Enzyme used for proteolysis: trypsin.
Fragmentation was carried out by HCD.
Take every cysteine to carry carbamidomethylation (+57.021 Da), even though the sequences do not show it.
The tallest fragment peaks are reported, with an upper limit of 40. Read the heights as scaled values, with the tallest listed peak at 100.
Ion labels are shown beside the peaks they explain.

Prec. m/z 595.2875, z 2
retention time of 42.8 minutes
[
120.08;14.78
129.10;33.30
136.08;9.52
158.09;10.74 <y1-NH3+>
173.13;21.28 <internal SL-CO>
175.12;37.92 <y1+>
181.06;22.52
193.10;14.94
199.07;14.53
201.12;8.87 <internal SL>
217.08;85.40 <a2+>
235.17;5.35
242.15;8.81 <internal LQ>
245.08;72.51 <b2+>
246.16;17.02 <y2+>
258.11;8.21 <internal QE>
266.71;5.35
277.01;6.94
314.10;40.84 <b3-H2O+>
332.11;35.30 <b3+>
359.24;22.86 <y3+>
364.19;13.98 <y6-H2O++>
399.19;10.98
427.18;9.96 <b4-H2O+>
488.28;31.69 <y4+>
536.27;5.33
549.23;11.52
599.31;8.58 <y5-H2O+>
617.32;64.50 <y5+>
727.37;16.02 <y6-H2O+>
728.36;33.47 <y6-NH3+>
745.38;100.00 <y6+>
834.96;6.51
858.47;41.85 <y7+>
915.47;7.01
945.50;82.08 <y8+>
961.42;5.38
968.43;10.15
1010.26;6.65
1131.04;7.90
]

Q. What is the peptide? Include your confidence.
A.
- DQ(deam)SLQEELAR [99%]

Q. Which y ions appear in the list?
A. y1, y2, y3, y4, y5, y6, y7 and y8.

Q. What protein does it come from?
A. Alpha-actinin-2 (ACTN2, P35609), residues 622 to 631.

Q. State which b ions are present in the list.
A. b2 and b3.

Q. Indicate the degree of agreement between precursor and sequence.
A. Theoretical m/z = 595.2884, thus error = -1.5 ppm.